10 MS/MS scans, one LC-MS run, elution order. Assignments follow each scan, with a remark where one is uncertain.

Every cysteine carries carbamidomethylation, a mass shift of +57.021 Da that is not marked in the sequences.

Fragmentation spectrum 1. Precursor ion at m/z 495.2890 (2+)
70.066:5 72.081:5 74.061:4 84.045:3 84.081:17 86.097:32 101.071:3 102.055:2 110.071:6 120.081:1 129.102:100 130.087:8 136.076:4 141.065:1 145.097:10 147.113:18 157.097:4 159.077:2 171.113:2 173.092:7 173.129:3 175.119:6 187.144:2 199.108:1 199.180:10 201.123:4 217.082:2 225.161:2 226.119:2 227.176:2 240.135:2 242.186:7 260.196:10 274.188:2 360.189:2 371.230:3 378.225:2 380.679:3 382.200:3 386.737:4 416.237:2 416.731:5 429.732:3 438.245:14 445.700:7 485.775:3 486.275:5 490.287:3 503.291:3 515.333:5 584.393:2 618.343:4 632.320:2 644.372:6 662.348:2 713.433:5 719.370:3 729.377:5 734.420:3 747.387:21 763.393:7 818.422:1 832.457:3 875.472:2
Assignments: 147.113 y1 | 260.196 y2 | 490.287 y4 | 618.343 y5 | 747.387 y6 | 438.245 y7++ | 242.186 b2 | 371.230 b3 | 729.377 b6 | 129.102 y1-H2O | 130.087 y1-NH3 | 429.732 y7-NH3++ | 225.161 b2-NH3 | 486.275 prec-NH3++ | 74.061 immonium T | 84.045 immonium E-H2O | 84.081 immonium K-NH3 | 86.097 immonium L/I | 101.071 immonium Q | 102.055 immonium E
Hits:
* LKEQTELK at M+1 (almost certain, 99%)
PTMs: none; Matched intensity: 62%; Neutral mass: 988.563 Da (M+1 peak); Order taken from the database: T5-E6

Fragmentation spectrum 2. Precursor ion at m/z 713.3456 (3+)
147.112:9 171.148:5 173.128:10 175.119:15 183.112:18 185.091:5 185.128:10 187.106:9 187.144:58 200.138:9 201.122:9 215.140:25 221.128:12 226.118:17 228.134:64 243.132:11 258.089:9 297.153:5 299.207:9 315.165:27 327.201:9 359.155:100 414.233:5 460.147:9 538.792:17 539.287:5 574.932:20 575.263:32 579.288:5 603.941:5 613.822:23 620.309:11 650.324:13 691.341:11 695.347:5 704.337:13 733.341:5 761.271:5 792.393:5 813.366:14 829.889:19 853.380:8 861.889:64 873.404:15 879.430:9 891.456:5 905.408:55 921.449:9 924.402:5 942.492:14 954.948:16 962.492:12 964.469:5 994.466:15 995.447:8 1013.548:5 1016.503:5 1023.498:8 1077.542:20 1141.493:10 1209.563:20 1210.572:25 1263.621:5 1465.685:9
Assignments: 175.119 y1 | 579.288 y4 | 650.324 y5 | 891.456 y7 | 962.492 y8 | 1077.542 y9 | 1263.621 y11 | 1465.685 y13 | 733.341 y13++ | 813.366 y14++ | 861.889 y15++ | 905.408 y16++ | 954.948 y17++ | 228.134 b3 | 327.201 b4 | 414.233 b5 | 829.889 y15-CH4SO++ | 853.380 y15-NH3++ | 873.404 y16-CH4SO++ | 200.138 a3 | 299.207 a4 | 691.341 prec-CH4SO+++ | 460.147 internal PCSD
Hits:
* GAVVSPCSDSVDAQLAKM(ox)ER at M+2 (almost certain, 99%)
PTMs: oxidation on M18; Matched intensity: 39%; Neutral mass: 2137.015 Da (M+2 peak); Order taken from the database: G1-V3, S8-D9, S10-V11, Q14-L15, K17-E19

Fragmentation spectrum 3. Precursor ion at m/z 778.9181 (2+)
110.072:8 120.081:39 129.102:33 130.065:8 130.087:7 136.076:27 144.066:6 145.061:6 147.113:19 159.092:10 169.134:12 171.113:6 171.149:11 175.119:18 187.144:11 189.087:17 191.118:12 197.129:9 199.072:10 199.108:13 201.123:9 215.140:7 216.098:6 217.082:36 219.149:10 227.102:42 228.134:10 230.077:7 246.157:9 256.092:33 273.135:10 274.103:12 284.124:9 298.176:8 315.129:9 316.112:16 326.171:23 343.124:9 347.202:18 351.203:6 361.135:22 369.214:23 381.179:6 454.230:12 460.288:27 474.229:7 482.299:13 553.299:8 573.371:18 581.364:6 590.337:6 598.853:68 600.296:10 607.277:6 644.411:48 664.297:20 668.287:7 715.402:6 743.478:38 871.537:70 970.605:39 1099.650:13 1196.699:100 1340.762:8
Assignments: 175.119 y1 | 246.157 y2 | 743.478 y7 | 871.537 y8 | 970.605 y9 | 1099.650 y10 | 1196.699 y11 | 598.853 y11++ | 1340.762 y13 | 217.082 b2 | 274.103 b3 | 361.135 b4 | 590.337 y11-NH3++ | 199.072 b2-H2O | 256.092 b3-H2O | 343.124 b4-H2O | 668.287 b7-H2O | 189.087 a2 | 145.061 internal GS | 199.108 internal PE-CO | 201.123 internal LS | 227.102 internal PE | 228.134 internal VQ | 326.171 internal PEV | 454.230 internal PEVQ
Hits:
* DTGSPEVQIAILSAR (almost certain, 99%)
PTMs: none; Matched intensity: 55%; Neutral mass: 1555.822 Da; Order taken from the database: D1-T2, I9-S13

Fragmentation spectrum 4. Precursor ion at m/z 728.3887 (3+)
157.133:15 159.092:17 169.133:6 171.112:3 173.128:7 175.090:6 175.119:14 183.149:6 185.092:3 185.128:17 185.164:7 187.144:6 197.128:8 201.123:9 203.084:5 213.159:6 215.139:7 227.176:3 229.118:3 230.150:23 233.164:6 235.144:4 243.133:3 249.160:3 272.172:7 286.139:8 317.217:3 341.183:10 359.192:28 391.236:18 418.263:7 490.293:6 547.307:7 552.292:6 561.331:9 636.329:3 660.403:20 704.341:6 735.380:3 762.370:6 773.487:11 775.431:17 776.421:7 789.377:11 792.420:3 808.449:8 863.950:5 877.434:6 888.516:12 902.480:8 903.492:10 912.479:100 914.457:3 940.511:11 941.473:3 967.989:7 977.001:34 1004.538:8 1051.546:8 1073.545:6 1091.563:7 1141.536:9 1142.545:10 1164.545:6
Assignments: 317.217 y3 | 418.263 y4 | 547.307 y5 | 660.403 y6 | 773.487 y7 | 789.377 b7 | 902.480 b8 | 704.341 b13++ | 201.123 y4-NH3++
Hits:
* KAPTFDELSTSTEILETGIK at M+3 (highly likely, 90%)
PTMs: none; Matched intensity: 13%; Neutral mass: 2182.144 Da (M+3 peak); Order taken from the database: K1-E7, S9-E13, G18-K20

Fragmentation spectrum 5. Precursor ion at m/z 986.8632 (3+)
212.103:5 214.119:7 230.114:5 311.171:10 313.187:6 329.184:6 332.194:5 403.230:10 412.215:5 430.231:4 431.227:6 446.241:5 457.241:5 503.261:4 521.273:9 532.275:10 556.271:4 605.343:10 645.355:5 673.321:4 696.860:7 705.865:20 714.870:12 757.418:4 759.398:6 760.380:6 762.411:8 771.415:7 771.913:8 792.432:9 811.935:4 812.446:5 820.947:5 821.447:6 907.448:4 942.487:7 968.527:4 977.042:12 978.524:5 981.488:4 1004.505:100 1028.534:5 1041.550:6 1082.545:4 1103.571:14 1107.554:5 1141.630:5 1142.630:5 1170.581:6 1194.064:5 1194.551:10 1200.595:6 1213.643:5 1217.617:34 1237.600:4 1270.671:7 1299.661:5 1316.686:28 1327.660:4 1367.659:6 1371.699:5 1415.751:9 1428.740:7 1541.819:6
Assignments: 332.194 y3 | 403.230 y4 | 532.275 y5 | 645.355 y6 | 792.432 y7 | 907.448 y8 | 1004.505 y9 | 1103.571 y10 | 1217.617 y11 | 1316.686 y12 | 1415.751 y13 | 230.114 b3 | 329.184 b4 | 430.231 b5 | 759.398 b9 | 1028.534 b12 | 1141.630 b13 | 1270.671 b14 | 1371.699 b15 | 1428.740 b16 | 714.870 b16++ | 1541.819 b17 | 771.415 b17++ | 820.947 b18++ | 977.042 b21++ | 1200.595 y11-NH3 | 1299.661 y12-NH3 | 212.103 b3-H2O | 311.171 b4-H2O | 412.215 b5-H2O | 556.271 b7-H2O | 705.865 b16-H2O++ | 762.411 b17-H2O++ | 811.935 b18-H2O++ | 812.446 b18-NH3++ | 968.527 b21-NH3++ | 214.119 internal VN | 313.187 internal VVN | 673.321 internal PDFIEA | 771.913 b17++ iso1 | 821.447 b18++ iso1 | 1142.630 b13 iso1
Hits:
* GATVTGSGKPATLETGLVVNVPDFIEAGQK at M+2 (almost certain, 99%)
PTMs: none; Matched intensity: 77%; Neutral mass: 2957.568 Da (M+2 peak); Order taken from the database: G1-T3, G6-K9, P10-T12, G28-K30

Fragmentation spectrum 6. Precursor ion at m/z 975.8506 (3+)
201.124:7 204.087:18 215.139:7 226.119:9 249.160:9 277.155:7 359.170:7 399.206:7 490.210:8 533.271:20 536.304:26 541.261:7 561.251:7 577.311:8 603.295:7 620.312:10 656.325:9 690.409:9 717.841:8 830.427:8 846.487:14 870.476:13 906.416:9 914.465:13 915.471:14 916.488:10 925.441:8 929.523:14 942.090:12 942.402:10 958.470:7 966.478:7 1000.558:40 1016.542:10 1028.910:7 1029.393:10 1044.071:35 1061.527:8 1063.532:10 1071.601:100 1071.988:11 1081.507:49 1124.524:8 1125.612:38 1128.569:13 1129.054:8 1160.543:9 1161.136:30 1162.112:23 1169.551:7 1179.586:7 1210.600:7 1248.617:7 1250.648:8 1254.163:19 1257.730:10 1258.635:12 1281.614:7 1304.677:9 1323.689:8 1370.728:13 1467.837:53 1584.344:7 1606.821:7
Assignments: 577.311 y5 | 846.487 y8 | 1071.601 y10 | 536.304 y10++ | 1467.837 y14 | 1000.558 y19++ | 1044.071 y20++ | 1125.612 y21++ | 1161.136 y22++ | 1254.163 y23++ | 1304.677 y24++ | 603.295 b5 | 399.206 b4-H2O | 656.325 b6-H2O | 906.416 b8-H2O | 1250.648 b24-NH3++ | 201.124 internal LS | 226.119 internal PQ | 359.170 internal TWA | 490.210 internal AMTW | 533.271 internal PSYGK
Hits:
* LAMTWAYSPSYGKPLSVPQGVIGLMTR at M+2 (about even, 45%)
* IAMTWAYSPSYGKPLSVPQGVIGLMTR at M+2 (about even, 45%)
Neutral mass: 2924.530 Da (M+2 peak)

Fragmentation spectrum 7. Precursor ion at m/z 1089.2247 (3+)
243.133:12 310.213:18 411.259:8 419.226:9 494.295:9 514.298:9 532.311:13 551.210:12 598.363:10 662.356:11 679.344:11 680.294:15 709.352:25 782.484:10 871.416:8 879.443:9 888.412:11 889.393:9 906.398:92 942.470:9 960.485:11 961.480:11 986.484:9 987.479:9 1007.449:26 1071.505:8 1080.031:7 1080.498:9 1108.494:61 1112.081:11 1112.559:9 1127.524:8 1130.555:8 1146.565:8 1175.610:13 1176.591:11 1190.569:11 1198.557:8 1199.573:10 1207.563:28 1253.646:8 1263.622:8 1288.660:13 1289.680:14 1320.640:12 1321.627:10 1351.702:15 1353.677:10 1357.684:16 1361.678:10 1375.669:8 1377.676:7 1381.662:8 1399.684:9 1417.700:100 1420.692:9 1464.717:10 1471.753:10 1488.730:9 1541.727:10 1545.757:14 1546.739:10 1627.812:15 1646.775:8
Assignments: 680.294 y6 | 906.398 y8 | 1007.449 y9 | 1108.494 y10 | 1207.563 y11 | 1320.640 y12 | 1417.700 y13 | 709.352 y13++ | 1488.730 y14 | 1545.757 y15 | 1646.775 y16 | 888.412 y17++ | 419.226 b4 | 532.311 b5 | 960.485 b9 | 1175.610 b11 | 1288.660 b12 | 1399.684 y13-H2O | 514.298 b5-H2O | 1357.684 b13-H2O | 1471.753 b14-NH3 | 243.133 internal LE | 310.213 internal PLV | 411.259 internal PLVT
Hits:
* FTIGIVDDVTNLSLETGAPLVTTPEGTTNCK at M+2 (about even, 50%)
* FTIGIVDDVTNLSLETGAPIVTTPEGTTNCK at M+2 (about even, 50%)
Neutral mass: 3264.652 Da (M+2 peak)

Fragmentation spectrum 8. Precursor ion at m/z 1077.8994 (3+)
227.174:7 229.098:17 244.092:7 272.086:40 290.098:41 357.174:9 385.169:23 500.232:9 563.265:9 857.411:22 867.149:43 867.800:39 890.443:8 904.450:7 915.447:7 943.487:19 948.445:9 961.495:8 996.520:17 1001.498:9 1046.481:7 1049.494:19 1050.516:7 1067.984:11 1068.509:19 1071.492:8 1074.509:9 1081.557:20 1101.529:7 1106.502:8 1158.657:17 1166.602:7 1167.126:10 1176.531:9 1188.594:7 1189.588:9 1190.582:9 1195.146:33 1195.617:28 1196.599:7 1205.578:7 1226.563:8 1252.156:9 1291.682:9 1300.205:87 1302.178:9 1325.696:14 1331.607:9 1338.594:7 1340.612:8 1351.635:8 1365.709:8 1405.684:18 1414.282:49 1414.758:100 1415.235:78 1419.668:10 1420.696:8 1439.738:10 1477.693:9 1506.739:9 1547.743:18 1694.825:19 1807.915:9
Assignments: 563.265 y4 | 948.445 y7 | 1049.494 y8 | 1506.739 y13 | 1694.825 y15 | 1807.915 y16 | 904.450 y16++ | 996.520 y18++ | 1081.557 y20++ | 1166.602 y22++ | 1195.146 y23++ | 1300.205 y25++ | 1365.709 y26++ | 1414.282 y27++ | 290.098 b3 | 500.232 b5 | 272.086 b3-H2O | 385.169 b4-H2O | 1050.516 b11-H2O | 1291.682 b14-H2O | 1325.696 b27-NH3++ | 1405.684 b28-NH3++
Hits:
* SDSLPMPLGGLGIAIISTSSGLLTQKECLDR at M+2 (highly likely, 90%)
PTMs: only the fixed ones; Matched intensity: 41%; Neutral mass: 3230.676 Da (M+2 peak); Order taken from the database: S1-S3, P7-L8, G10-L11, G12-I13, A14-I15, S17-T18, S19-L23, Q25-E27, C28-R31

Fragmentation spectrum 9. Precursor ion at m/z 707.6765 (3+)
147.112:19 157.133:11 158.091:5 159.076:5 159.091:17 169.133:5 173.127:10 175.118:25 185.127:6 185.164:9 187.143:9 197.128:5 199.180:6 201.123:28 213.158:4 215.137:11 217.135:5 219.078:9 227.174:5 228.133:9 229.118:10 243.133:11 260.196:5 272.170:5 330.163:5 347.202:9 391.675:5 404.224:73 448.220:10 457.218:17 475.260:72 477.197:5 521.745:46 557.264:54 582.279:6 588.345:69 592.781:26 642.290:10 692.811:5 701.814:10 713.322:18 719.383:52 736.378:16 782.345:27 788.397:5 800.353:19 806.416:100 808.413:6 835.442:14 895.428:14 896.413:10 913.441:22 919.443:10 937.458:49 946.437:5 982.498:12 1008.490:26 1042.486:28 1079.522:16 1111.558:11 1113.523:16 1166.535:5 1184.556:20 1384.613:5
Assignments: -
Hits: none found
Neutral mass: 2120.008 Da

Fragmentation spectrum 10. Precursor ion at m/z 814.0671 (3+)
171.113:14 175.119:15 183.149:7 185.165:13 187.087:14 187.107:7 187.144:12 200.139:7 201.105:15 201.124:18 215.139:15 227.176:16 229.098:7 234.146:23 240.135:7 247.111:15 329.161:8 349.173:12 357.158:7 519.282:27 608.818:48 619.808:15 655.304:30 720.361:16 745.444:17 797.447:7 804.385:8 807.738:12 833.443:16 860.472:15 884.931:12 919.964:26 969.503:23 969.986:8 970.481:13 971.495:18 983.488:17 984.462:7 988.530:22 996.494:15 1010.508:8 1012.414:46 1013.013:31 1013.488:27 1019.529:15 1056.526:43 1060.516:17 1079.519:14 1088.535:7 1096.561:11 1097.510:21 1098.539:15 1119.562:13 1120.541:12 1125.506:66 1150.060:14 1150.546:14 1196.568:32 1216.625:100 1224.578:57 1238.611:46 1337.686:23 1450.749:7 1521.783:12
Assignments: 234.146 y2 | 349.173 y3 | 519.282 y5 | 745.444 y7 | 860.472 y8 | 988.530 y9 | 1119.562 y10 | 1216.625 y11 | 608.818 y11++ | 919.964 y17++ | 969.503 y18++ | 1013.013 y19++ | 1056.526 y20++ | 329.161 b3 | 1012.414 b10 | 1125.506 b11 | 1224.578 b12 | 971.495 y9-NH3 | 1097.510 a11 | 171.113 internal VA | 187.107 internal SV | 227.176 internal LL | 357.158 internal PMQ
Hits:
* AAWSSVADMAIVPMQDLLGLDSK + a sodium ion in place of a proton (+21.982 Da) (site open) (highly likely, 90%)
Neutral mass: 2439.179 Da

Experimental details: Cleavage enzyme: trypsin.